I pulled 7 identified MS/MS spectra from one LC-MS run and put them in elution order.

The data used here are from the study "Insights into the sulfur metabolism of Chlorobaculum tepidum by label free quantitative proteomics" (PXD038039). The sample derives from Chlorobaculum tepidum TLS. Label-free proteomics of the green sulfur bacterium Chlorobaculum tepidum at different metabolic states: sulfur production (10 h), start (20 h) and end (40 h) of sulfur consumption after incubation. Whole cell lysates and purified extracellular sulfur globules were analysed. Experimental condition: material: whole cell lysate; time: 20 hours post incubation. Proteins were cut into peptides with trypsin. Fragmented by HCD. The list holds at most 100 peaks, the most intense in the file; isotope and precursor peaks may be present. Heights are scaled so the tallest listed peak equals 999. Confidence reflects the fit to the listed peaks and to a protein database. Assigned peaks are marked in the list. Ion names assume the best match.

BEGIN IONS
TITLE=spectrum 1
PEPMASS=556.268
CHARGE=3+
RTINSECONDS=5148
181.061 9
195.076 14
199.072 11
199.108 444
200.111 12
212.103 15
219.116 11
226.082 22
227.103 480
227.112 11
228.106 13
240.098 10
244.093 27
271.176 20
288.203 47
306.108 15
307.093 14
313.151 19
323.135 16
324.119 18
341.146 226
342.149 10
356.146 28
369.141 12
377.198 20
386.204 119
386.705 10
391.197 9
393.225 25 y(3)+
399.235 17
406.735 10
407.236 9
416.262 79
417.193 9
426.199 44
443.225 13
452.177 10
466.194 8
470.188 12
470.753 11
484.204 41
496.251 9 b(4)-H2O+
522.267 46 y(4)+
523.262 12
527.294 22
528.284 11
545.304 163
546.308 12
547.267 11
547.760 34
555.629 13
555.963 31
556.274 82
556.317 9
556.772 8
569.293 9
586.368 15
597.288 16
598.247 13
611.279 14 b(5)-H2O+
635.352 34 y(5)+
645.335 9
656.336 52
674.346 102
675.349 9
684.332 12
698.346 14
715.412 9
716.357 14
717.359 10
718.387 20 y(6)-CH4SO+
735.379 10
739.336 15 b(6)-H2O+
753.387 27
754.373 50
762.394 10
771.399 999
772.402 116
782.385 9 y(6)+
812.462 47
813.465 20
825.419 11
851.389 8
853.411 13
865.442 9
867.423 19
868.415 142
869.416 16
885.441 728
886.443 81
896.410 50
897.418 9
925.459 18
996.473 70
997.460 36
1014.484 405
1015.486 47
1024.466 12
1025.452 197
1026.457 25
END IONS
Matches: {"EDIRDQQM[+15.9949]IEAFR": 0.90}
Mods: oxidation on M8
Backbone bonds with an ion: 4 of 12
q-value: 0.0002

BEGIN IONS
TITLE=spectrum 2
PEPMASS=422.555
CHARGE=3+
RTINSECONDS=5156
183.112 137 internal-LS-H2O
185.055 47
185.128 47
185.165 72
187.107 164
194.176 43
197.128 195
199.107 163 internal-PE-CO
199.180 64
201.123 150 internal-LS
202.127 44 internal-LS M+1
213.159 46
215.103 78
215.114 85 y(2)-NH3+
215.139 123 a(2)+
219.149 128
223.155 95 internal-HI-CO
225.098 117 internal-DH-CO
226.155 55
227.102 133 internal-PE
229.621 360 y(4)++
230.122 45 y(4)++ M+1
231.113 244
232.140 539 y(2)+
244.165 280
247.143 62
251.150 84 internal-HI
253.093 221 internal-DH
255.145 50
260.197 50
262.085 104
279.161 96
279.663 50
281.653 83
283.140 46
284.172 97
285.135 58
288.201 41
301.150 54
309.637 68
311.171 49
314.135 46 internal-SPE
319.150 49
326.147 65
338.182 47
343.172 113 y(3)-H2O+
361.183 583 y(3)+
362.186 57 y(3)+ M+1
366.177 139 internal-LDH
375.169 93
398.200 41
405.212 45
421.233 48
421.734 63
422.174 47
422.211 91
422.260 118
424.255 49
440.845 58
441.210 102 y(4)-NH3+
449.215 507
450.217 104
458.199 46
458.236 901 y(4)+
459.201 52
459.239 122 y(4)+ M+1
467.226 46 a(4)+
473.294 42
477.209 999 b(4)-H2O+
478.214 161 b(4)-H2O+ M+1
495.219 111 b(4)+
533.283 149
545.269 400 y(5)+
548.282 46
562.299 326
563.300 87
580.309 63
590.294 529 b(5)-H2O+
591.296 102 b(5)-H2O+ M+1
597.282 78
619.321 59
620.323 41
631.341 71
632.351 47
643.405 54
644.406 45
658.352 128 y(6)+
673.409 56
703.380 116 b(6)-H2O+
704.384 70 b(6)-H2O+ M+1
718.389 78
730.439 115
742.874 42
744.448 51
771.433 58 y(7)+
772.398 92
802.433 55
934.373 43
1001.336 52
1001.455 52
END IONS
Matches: {"ELDHILSPEGR": 0.99}
Mods: none
Backbone bonds with an ion: 6 of 10
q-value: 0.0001

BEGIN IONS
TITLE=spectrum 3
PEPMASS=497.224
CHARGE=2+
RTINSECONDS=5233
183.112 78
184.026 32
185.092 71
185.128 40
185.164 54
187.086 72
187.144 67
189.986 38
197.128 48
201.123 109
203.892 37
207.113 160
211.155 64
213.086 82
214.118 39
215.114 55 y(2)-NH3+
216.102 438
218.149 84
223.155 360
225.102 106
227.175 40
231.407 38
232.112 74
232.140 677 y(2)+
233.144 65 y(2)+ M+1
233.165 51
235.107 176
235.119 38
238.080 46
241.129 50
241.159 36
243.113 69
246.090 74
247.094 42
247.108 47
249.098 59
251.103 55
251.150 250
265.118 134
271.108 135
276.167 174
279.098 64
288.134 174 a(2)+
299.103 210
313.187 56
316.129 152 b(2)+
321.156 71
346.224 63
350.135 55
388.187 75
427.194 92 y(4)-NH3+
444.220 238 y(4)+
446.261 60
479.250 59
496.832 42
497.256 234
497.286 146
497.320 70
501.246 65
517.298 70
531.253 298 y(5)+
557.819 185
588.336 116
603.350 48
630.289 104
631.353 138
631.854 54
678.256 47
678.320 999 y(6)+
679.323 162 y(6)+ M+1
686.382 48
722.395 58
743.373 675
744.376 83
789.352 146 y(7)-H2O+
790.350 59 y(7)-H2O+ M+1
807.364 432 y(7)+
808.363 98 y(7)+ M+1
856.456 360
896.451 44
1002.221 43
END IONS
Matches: {"WEFSPDGR": 0.99}
Mods: none
Backbone bonds with an ion: 5 of 7
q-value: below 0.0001
Looks chimeric with: HLLEYYR/2 at m/z 497.26, with b(2)+ 251.150, y(3)+ 501.246, y(4)+ 630.289, y(5)+ 743.373, y(6)+ 856.456

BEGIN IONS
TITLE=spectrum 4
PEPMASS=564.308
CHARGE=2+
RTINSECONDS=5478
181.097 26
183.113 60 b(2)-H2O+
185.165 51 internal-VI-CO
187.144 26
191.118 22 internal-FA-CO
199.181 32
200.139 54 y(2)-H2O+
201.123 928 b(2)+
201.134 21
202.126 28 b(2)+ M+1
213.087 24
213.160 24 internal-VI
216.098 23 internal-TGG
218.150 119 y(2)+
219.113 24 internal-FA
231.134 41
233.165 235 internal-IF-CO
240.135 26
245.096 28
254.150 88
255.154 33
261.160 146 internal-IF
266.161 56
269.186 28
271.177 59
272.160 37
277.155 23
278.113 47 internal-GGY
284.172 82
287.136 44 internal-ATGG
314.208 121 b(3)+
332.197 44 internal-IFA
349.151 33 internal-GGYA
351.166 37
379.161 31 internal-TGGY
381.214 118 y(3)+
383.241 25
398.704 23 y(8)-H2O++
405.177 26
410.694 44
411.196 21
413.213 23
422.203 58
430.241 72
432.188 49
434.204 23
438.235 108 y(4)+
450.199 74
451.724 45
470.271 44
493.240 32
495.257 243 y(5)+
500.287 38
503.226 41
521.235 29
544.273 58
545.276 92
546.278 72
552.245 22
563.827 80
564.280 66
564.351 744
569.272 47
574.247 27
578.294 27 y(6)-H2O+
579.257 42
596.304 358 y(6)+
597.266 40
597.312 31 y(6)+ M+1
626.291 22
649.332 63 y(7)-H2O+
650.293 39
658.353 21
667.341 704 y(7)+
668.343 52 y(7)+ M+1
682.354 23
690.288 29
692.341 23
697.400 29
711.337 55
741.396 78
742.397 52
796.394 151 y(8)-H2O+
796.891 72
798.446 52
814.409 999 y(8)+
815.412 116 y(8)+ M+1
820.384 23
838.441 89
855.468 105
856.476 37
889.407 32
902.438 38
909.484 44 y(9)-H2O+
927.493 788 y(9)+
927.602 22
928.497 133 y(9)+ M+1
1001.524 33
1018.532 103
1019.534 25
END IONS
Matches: {"TVIFATGGYAK": 0.99}
Mods: none
Backbone bonds with an ion: 8 of 10
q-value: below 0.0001

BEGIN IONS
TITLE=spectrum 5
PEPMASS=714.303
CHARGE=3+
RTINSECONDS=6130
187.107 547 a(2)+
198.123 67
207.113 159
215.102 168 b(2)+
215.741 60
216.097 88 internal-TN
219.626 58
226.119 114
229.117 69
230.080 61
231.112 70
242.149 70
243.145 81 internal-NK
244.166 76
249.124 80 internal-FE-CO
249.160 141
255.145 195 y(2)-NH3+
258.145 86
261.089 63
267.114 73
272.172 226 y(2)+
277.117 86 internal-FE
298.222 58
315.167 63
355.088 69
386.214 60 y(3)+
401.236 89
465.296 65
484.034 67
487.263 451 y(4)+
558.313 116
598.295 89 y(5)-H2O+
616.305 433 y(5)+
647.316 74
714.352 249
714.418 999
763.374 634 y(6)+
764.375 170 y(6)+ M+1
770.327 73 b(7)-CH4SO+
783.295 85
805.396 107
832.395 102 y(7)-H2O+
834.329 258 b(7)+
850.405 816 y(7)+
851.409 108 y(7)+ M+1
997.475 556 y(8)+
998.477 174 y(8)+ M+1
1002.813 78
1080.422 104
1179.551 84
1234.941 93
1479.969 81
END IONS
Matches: {"DVNKM[+15.9949]DDYM[+15.9949]FSFETNPR": 0.99}
Mods: oxidation on M5 and oxidation on M9
Backbone bonds with an ion: 9 of 16
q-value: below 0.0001

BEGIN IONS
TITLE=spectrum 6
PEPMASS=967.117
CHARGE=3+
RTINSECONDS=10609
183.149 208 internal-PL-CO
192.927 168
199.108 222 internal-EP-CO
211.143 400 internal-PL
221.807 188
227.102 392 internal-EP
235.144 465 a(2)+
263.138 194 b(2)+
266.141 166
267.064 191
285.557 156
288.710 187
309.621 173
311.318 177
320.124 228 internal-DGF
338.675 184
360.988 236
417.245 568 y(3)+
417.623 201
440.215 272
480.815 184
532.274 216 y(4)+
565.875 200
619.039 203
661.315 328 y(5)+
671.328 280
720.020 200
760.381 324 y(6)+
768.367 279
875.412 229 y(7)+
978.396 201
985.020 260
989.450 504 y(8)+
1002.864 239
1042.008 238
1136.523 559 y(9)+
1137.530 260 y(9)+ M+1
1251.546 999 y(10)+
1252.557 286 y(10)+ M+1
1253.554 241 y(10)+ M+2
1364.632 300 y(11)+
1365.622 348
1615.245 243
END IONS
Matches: {"YVDGFEPLVPETGMIDFNDVEDLER": 0.90}
Mods: none
Backbone bonds with an ion: 10 of 24
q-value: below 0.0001

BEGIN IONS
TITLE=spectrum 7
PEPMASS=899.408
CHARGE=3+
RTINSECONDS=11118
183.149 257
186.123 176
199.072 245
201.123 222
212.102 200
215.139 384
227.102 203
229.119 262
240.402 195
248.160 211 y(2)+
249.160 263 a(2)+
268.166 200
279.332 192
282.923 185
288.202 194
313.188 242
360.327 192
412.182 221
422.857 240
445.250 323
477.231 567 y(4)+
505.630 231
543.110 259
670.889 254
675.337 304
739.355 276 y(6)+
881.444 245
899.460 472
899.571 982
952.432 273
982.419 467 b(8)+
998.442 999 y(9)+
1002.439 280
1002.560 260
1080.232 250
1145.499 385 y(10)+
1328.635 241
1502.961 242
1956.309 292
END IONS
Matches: {"LYDFVDDNPLVEMFGSDYVNDTK": 0.90}
Mods: none
Backbone bonds with an ion: 6 of 22
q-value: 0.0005